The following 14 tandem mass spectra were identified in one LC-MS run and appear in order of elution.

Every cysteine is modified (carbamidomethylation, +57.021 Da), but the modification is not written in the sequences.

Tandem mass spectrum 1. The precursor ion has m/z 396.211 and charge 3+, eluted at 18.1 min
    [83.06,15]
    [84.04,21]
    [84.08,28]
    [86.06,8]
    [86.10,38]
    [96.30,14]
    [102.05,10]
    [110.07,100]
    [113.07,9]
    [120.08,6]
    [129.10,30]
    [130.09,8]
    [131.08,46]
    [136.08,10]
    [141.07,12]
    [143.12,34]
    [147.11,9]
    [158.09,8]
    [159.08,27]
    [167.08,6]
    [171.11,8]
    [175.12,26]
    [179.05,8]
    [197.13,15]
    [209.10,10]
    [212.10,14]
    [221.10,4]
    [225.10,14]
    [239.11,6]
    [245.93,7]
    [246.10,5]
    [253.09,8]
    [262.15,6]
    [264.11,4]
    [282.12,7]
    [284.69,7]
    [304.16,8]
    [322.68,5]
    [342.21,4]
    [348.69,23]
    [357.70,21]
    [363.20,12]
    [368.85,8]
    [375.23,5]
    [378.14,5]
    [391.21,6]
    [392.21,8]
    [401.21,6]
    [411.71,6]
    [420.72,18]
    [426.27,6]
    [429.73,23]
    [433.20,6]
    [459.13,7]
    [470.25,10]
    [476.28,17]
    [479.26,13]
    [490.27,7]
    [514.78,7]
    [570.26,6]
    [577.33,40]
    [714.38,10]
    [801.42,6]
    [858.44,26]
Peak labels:
  86.10 Imm-L/I
  110.07 Imm-H
  131.08 a2
  141.07 b2-H2O
  143.12 int. AV-CO
  158.09 y1-NH3
  159.08 b2
  171.11 int. AV
  175.12 y1
  212.10 b3-H2O
  221.10 int. HT-H2O
  225.10 int. SH
  239.11 int. HT
  262.15 y2
  264.11 int. GSH-H2O
  282.12 int. GSH
  348.69 y6-H2O++
  357.70 y6++
  375.23 y3
  392.21 y7-H2O++
  401.21 y7++
  420.72 y8-H2O++
  429.73 y8++
  470.25 y9-H2O++
  476.28 y4
  479.26 y9++
  514.78 y10++
  577.33 y5
  714.38 y6
  801.42 y7
  858.44 y8
Assignment: ASAVGSHTTLSR - 99%

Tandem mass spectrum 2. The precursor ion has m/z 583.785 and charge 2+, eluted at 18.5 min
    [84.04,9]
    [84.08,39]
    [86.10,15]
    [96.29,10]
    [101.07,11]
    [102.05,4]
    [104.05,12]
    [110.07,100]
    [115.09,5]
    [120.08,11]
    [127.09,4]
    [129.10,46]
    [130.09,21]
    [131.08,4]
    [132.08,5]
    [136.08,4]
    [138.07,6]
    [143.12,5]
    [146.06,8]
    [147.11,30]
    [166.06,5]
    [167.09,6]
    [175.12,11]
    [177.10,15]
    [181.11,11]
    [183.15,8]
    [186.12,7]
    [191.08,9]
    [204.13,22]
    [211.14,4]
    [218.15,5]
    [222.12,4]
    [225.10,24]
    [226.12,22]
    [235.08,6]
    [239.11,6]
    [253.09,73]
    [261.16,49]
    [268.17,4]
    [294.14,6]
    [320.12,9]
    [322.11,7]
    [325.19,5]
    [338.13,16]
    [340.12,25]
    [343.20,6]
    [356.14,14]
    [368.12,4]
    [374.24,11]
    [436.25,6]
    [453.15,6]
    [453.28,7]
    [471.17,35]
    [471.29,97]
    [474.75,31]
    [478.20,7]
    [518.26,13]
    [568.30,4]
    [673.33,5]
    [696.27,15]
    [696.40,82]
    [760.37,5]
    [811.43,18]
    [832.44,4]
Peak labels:
  84.04 Imm-Q-NH3
  84.08 Imm-K-NH3
  86.10 Imm-L/I
  101.07 Imm-Q
  104.05 Imm-M
  110.07 Imm-H
  129.10 y1-H2O
  130.09 y1-NH3
  147.11 y1
  183.15 int. PL-CO
  186.12 y2-H2O
  191.08 a2
  204.13 y2
  211.14 int. PL
  225.10 int. SH
  226.12 int. PQ
  253.09 int. HD
  261.16 y3
  268.17 int. PLG
  325.19 int. PLGG
  338.13 b3-H2O
  340.12 b6-NH3++
  356.14 b3
  374.24 y4
  436.25 int. PQPL
  453.15 b4-H2O
  471.17 b4
  471.29 y5
  474.75 y9++
  478.20 int. HDPQ
  518.26 y10++
  696.27 b6
  696.40 y7
  811.43 y8
Assignment: MSHDPQPLGGK - 99%

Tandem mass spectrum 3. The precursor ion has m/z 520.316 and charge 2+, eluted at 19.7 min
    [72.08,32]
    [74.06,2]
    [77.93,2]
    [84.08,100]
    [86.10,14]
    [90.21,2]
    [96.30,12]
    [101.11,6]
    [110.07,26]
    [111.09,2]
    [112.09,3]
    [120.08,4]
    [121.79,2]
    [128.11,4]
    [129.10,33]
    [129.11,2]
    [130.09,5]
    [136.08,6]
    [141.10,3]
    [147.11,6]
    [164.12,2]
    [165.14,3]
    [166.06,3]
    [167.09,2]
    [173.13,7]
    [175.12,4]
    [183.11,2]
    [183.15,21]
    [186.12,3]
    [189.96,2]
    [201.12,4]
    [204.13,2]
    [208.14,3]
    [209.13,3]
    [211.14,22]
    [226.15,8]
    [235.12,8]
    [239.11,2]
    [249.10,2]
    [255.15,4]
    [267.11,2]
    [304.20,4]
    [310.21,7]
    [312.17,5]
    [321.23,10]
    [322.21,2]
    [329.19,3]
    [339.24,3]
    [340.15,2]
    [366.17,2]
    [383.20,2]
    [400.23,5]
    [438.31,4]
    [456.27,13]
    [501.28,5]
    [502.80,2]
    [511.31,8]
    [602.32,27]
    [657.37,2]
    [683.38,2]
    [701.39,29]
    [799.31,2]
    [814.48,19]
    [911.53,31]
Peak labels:
  72.08 Imm-V
  74.06 Imm-T
  84.08 Imm-K-NH3
  86.10 Imm-L/I
  101.11 a1
  112.09 Imm-R-NH3
  129.11 Imm-R
  173.13 int. VT-CO
  175.12 y1
  183.11 int. VT-H2O
  183.15 int. PL-CO
  201.12 int. VT
  208.14 b2-H2O
  209.13 b2-NH3
  211.14 int. PL
  226.15 b2
  255.15 y2-NH3
  310.21 int. PLV
  312.17 y3-NH3
  321.23 b3-H2O
  322.21 b3-NH3
  329.19 y3
  339.24 b3
  400.23 y4
  438.31 b4
  456.27 y9++
  501.28 y5
  511.31 prec-H2O++
  602.32 y6
  683.38 y7-H2O
  701.39 y7
  814.48 y8
  911.53 y9
Assignment: KPLVTTAGPR - 99%

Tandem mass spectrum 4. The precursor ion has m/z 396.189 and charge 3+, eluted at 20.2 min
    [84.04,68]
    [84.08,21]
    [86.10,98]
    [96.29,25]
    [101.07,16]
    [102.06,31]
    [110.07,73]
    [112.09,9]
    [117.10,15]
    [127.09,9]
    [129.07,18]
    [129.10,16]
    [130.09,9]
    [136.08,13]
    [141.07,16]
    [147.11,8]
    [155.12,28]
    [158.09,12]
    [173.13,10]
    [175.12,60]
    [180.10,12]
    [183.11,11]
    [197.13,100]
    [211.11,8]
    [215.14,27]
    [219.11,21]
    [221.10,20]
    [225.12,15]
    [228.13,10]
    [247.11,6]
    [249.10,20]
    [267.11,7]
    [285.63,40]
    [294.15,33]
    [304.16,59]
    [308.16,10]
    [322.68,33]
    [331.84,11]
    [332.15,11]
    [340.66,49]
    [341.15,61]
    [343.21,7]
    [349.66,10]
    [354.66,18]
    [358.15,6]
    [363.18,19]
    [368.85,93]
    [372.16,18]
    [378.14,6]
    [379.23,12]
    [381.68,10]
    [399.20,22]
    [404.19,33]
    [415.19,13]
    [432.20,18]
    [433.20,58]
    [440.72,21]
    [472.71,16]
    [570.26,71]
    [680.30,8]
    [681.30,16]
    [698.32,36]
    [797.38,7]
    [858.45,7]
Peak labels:
  84.04 Imm-E-H2O
  86.10 Imm-L/I
  101.07 Imm-Q
  102.06 a1
  110.07 Imm-H
  112.09 Imm-R-NH3
  158.09 y1-NH3
  175.12 y1
  215.14 a2
  219.11 int. M[Oxidation]V-CO
  225.12 b2-H2O
  228.13 int. VQ
  247.11 int. M[Oxidation]V
  249.10 int. HE-H2O
  267.11 int. HE
  285.63 y4++
  304.16 y2
  340.66 y5-H2O++
  341.15 y5-NH3++
  349.66 y5++
  372.16 b3-H2O
  399.20 y6++
  415.19 y3-H2O
  433.20 y3
  440.72 y7-CH4SO++
  472.71 y7++
  570.26 y4
  680.30 y5-H2O
  681.30 y5-NH3
  698.32 y5
Assignment: ELM[Oxidation]VQHEER - 99%

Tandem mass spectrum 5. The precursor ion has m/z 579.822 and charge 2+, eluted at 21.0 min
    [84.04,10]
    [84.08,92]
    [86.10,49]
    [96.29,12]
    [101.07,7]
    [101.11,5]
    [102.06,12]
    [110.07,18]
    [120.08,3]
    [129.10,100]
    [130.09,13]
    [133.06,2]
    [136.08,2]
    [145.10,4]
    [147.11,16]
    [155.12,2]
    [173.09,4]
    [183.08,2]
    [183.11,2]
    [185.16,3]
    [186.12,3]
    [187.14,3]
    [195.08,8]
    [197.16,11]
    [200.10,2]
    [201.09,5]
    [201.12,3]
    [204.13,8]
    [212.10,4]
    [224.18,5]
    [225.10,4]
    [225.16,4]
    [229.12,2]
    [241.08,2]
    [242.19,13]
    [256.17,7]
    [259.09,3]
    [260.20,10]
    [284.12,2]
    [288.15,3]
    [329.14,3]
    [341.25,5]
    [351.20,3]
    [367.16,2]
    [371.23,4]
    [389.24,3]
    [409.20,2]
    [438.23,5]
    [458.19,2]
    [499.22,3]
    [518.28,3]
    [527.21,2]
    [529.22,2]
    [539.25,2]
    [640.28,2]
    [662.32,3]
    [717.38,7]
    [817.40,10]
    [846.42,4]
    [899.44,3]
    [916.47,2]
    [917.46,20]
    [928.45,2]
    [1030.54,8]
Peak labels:
  84.04 Imm-E-H2O
  84.08 Imm-K-NH3
  86.10 Imm-L/I
  101.07 Imm-Q
  101.11 a1
  102.06 Imm-E
  129.10 y1-H2O
  130.09 y1-NH3
  147.11 y1
  224.18 b2-H2O
  225.16 b2-NH3
  242.19 b2
  260.20 y2
  329.14 int. EAQ
  371.23 y3-H2O
  389.24 y3
  458.19 int. EAQE
  518.28 y4
  717.38 y6
  846.42 y7
  899.44 b8
  917.46 y8
  1030.54 y9
Assignment: KLAEAQEELK - 99%

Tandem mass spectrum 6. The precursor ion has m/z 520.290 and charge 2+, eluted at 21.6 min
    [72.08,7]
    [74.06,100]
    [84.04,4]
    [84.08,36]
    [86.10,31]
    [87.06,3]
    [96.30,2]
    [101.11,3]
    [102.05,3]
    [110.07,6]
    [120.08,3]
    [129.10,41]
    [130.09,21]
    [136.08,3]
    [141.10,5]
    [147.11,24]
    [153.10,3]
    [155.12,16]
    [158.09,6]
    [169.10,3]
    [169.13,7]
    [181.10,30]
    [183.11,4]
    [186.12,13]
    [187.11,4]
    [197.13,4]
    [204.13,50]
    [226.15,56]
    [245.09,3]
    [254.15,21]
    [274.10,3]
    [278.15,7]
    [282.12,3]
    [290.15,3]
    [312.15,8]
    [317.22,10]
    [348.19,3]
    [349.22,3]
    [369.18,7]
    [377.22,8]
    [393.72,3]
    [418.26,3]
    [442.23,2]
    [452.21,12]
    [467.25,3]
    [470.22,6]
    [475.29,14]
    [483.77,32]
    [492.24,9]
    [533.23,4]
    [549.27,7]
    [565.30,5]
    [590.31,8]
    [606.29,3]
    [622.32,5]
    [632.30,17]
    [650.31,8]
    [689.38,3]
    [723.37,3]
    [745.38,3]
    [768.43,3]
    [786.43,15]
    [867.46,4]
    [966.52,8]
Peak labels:
  74.06 a1
  84.08 Imm-K-NH3
  86.10 Imm-L/I
  101.11 Imm-K
  120.08 Imm-F
  129.10 y1-H2O
  130.09 y1-NH3
  147.11 y1
  186.12 y2-H2O
  187.11 y2-NH3
  204.13 y2
  317.22 y3
  418.26 y4
  622.32 b6
  723.37 b7
Assignment: TFSKSATLGK - 90%

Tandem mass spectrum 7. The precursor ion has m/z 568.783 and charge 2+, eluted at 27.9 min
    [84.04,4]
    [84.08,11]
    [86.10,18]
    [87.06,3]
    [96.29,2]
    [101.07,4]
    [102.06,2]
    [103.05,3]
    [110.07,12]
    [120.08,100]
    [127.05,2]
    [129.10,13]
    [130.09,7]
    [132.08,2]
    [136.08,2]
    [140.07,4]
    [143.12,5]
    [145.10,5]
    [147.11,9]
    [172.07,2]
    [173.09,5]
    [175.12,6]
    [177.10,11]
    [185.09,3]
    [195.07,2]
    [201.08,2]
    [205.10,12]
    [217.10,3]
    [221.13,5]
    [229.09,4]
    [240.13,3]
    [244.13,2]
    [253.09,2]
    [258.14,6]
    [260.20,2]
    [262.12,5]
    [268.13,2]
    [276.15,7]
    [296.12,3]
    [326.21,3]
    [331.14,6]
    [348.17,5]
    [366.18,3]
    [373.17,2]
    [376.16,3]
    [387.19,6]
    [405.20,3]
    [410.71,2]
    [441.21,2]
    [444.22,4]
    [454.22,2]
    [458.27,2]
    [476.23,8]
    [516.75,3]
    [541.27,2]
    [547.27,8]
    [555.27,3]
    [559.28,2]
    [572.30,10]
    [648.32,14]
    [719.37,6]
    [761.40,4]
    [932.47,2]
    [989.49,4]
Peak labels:
  84.04 Imm-E-H2O
  84.08 Imm-K-NH3
  86.10 Imm-L/I
  87.06 Imm-N
  102.06 Imm-E
  120.08 Imm-F
  129.10 y1-H2O
  130.09 y1-NH3
  145.10 int. TA-CO
  147.11 y1
  172.07 int. GN
  173.09 int. TA
  177.10 a2
  201.08 int. AE
  205.10 b2
  229.09 int. GGN
  244.13 int. TAA
  258.14 y2-H2O
  262.12 b3
  276.15 y2
  348.17 a4
  373.17 int. TAAE
  376.16 b4
  387.19 y3-H2O
  405.20 y3
  476.23 y4
  547.27 y5
  648.32 y6
  761.40 y7
  932.47 y9
  989.49 y10
Assignment: FGGNLTAAEEK - 99%

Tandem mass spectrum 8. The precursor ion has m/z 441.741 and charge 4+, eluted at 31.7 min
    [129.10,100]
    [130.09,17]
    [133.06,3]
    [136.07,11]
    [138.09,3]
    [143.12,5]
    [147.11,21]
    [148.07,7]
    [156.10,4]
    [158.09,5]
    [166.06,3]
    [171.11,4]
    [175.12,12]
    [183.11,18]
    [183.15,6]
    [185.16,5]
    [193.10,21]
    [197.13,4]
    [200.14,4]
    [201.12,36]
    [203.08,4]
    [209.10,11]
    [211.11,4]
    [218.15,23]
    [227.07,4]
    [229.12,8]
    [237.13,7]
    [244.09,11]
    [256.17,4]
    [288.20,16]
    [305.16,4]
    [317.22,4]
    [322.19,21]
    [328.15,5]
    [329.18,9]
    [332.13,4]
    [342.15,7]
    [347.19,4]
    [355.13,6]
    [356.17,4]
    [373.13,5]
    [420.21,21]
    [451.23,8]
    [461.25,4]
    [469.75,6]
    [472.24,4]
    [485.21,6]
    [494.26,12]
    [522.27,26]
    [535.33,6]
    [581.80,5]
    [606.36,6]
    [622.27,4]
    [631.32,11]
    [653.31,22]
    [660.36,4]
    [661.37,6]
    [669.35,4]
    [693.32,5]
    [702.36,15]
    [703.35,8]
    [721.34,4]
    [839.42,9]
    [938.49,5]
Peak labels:
  129.10 y1-H2O
  130.09 y1-NH3
  147.11 y1
  200.14 y2-H2O
  201.12 y2-NH3
  211.11 y5+++
  218.15 y2
  329.18 y3-H2O
  347.19 y3
  355.13 int. EDQ-H2O
  356.17 int. AHF
  373.13 int. EDQ
  420.21 y7++
  469.75 y8++
  472.24 int. KVED
  485.21 int. AHFE
  494.26 y4
  581.80 y10-NH3++
  631.32 y5
  702.36 y6
  703.35 y12-H2O++
  839.42 y7
  938.49 y8
Assignment: IKVEDQLVHAHFEAK - 99%

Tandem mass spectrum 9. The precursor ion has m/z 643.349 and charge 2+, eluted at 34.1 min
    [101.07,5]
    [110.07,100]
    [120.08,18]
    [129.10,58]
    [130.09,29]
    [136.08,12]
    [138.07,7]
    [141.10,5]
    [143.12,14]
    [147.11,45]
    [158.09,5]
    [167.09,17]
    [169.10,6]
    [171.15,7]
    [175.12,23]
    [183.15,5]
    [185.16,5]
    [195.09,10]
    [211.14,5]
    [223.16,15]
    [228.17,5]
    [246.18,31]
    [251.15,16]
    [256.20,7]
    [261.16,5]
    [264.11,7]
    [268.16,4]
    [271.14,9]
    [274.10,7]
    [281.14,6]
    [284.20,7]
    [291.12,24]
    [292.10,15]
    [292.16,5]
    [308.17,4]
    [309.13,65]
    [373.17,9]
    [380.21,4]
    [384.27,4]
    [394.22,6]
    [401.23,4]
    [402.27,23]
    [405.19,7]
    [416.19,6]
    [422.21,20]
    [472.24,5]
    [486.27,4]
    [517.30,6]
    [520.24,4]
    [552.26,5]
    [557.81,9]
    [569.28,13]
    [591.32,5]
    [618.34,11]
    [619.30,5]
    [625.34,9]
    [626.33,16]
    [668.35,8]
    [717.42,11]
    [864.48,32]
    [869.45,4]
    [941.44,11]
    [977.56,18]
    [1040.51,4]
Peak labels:
  110.07 Imm-H
  120.08 Imm-F
  129.10 y1-H2O
  130.09 y1-NH3
  147.11 y1
  167.09 int. GH-CO
  195.09 int. GH
  223.16 int. HL-CO
  228.17 y2-H2O
  246.18 y2
  251.15 int. HL
  261.16 int. LF
  281.14 a3
  291.12 b3-H2O
  292.10 b3-NH3
  308.17 int. GHL
  309.13 b3
  373.17 int. VTDG
  394.22 a4
  402.27 y4
  405.19 b4-NH3
  422.21 b4
  517.30 y5
  552.26 b5-NH3
  557.81 y10++
  569.28 b5
  618.34 y6
  668.35 b6
  717.42 y7
  864.48 y8
  941.44 b9
  977.56 y9
  1040.51 b10
Assignment: NGHLFVTDGVVK - 99%

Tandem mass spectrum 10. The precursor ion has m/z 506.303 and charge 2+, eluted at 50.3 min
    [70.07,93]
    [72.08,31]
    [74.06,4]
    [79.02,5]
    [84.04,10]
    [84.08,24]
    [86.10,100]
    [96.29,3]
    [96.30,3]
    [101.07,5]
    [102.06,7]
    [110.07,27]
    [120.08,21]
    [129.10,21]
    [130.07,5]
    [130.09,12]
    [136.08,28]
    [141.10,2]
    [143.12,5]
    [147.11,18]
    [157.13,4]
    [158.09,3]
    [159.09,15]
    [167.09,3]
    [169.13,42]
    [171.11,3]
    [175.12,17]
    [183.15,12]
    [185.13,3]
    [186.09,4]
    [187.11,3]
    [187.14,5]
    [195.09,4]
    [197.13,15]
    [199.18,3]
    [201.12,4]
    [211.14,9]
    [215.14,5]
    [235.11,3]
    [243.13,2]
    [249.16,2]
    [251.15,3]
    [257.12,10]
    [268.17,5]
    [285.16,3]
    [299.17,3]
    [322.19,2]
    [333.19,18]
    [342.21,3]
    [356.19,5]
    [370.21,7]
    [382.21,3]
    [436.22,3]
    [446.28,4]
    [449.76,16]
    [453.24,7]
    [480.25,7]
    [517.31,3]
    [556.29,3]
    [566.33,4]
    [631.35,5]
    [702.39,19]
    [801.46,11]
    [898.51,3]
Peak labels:
  70.07 Imm-P
  72.08 Imm-V
  84.08 Imm-K-NH3
  86.10 Imm-L/I
  129.10 y1-H2O
  130.09 y1-NH3
  143.12 int. VA-CO
  147.11 y1
  157.13 int. AL-CO
  158.09 int. AN-CO
  159.09 Imm-W
  169.13 int. PV-CO
  171.11 int. VA
  183.15 a2
  185.13 int. AL
  186.09 int. AN
  197.13 int. PV
  211.14 b2
  257.12 int. ANA
  268.17 int. PVA
  285.16 int. VAN
  299.17 int. NAL
  333.19 y2
  356.19 int. VANA
  370.21 int. ANAL
  382.21 int. PVAN
  446.28 y3
  449.76 y8++
  453.24 int. PVANA
  517.31 y4
  566.33 b6
  631.35 y5
  702.39 y6
  801.46 y7
  898.51 y8
Assignment: LPVANALWK - 99%

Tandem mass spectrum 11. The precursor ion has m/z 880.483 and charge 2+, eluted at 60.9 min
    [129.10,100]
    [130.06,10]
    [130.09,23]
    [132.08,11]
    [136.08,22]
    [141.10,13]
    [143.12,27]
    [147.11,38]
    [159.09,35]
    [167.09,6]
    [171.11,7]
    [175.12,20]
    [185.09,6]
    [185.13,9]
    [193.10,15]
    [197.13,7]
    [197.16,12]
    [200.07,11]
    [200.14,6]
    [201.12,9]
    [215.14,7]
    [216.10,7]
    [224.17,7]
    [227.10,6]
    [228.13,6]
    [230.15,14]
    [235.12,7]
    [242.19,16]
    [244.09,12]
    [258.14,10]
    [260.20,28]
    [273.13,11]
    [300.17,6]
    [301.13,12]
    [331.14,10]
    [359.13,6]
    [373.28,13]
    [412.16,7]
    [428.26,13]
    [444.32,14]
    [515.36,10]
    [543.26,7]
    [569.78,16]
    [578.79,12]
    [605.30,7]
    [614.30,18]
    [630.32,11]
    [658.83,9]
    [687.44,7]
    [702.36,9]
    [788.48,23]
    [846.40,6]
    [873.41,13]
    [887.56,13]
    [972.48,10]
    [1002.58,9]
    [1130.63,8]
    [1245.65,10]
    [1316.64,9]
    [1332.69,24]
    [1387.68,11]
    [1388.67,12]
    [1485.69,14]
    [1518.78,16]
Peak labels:
  129.10 y1-H2O
  130.09 y1-NH3
  147.11 y1
  159.09 Imm-W
  185.13 int. AL
  201.12 int. VT
  216.10 int. DQ-CO
  224.17 b2-H2O
  242.19 b2
  244.09 int. DQ
  260.20 y2
  373.28 y3
  428.26 b3
  444.32 y4
  515.36 y5
  578.79 b10-H2O++
  614.30 b11-H2O++
  630.32 b5
  658.83 b12++
  687.44 y7
  788.48 y8
  873.41 b7
  887.56 y9
  972.48 b8
  1002.58 y10
  1130.63 y11
  1245.65 y12
  1316.64 b12
  1332.69 y13
  1387.68 b13
  1388.67 b13 isotope
  1518.78 y14
Assignment: KLWSDQDVTTAAALLK - 99%

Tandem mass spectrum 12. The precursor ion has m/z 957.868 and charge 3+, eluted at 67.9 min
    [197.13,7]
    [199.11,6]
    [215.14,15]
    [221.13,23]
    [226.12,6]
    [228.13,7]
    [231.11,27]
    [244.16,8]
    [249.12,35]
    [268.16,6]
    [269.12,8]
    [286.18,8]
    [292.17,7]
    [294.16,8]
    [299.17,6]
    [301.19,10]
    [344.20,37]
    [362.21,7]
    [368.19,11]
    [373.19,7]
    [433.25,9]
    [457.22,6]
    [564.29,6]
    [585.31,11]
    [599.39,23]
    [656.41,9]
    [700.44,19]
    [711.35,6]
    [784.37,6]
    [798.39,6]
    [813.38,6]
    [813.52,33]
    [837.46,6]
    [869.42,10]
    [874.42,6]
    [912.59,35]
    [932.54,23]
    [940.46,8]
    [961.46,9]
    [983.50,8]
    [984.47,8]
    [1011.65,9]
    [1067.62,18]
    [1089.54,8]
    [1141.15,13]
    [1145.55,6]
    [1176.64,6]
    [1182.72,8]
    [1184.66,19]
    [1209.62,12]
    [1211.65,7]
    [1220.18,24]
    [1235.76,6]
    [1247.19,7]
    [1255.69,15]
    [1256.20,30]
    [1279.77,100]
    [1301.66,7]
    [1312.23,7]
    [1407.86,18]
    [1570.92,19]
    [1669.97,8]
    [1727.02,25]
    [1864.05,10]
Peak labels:
  197.13 int. TI-H2O
  199.11 int. TP
  215.14 int. TI
  221.13 a2
  231.11 b2-H2O
  249.12 b2
  268.16 int. TIA-H2O
  269.12 int. PGN
  286.18 int. TIA
  292.17 int. YK
  294.16 int. VHG
  344.20 b3-H2O
  362.21 b3
  368.19 int. PGNV
  433.25 b4
  457.22 int. HGVY
  564.29 b11-H2O++
  599.39 y5
  700.44 y6
  813.52 y7
  837.46 y24+++
  912.59 y8
  932.54 y17++
  1011.65 y9
  1067.62 y20++
  1141.15 y21++
  1176.64 b23-H2O++
  1182.72 y11
  1184.66 y22++
  1211.65 y23-NH3++
  1220.18 y23++
  1247.19 y24-NH3++
  1255.69 y24++
  1256.20 y24++ isotope
  1279.77 y12
  1301.66 b13
  1312.23 y25++
  1407.86 y13
  1570.92 y14
  1727.02 y16
  1864.05 y17
Assignment: FTIAASFGNVHGVYKPGNVVLTPTILR - 99%

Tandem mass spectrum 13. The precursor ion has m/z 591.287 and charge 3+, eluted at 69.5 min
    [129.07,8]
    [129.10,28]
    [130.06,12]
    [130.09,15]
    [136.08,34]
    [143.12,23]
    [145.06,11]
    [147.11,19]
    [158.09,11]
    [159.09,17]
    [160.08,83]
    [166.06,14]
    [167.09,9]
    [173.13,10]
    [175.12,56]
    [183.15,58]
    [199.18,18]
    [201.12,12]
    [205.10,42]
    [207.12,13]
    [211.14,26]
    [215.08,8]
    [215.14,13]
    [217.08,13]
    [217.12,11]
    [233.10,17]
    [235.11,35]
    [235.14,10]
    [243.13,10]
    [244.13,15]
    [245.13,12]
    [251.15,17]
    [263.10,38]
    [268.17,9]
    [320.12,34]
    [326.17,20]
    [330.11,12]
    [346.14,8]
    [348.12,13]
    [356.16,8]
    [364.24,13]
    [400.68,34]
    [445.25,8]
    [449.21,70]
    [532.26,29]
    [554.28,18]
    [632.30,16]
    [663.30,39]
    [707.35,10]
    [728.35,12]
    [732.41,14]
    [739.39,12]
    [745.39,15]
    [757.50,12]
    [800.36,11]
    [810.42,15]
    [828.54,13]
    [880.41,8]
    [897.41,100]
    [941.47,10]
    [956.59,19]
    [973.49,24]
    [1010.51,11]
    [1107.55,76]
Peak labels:
  158.09 y1-NH3
  159.09 Imm-W
  175.12 y1
  183.15 int. LP-CO
  205.10 a2
  211.14 int. LP
  215.08 b2-H2O
  217.08 int. TD
  233.10 b2
  235.11 int. DF-CO
  263.10 int. DF
  268.17 int. GLP
  320.12 a3
  330.11 b3-H2O
  348.12 b3
  400.68 y6++
  445.25 int. PLPH
  449.21 y7++
  532.26 y4
  554.28 y9++
  663.30 y5
  800.36 y6
  897.41 y7
  1107.55 y9
Assignment: MTDFGLPLPHMGWNR - 99%

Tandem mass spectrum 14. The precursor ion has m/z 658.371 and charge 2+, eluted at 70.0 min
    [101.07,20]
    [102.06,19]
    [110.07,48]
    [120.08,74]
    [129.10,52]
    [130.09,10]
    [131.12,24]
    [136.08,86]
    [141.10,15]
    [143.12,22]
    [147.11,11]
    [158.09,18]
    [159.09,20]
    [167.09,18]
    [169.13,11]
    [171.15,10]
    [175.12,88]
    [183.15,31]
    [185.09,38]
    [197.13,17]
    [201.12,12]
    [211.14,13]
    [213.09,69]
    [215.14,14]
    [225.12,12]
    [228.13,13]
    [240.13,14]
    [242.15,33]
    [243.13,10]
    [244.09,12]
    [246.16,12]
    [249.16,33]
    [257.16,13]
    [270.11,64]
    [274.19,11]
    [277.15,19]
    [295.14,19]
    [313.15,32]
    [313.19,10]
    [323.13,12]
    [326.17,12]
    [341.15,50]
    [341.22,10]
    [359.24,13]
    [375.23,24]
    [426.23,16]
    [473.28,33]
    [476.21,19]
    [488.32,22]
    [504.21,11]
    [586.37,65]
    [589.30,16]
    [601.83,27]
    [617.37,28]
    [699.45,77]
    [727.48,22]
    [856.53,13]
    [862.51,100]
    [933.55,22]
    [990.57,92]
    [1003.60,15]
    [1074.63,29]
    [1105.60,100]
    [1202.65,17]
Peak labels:
  136.08 Imm-Y
  158.09 y1-NH3
  175.12 y1
  183.15 a2
  185.09 int. PD-CO
  211.14 b2
  213.09 int. PD
  228.13 int. LN
  244.09 int. DGA
  246.16 y2
  249.16 int. YL-CO
  270.11 int. PDG
  277.15 int. YL
  326.17 b3
  341.15 int. PDGA
  341.22 int. LLN
  359.24 y3
  473.28 y4
  504.21 int. PDGAY
  586.37 y5
  601.83 y11++
  699.45 y6
  862.51 y7
  933.55 y8
  990.57 y9
  1105.60 y10
  1202.65 y11
Assignment: LPDGAYLLNLAR - 99%

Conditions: The analysed material came from Escherichia coli. The digest was prepared with trypsin. Fragmentation was carried out by HCD, with Q Exactive as the instrument.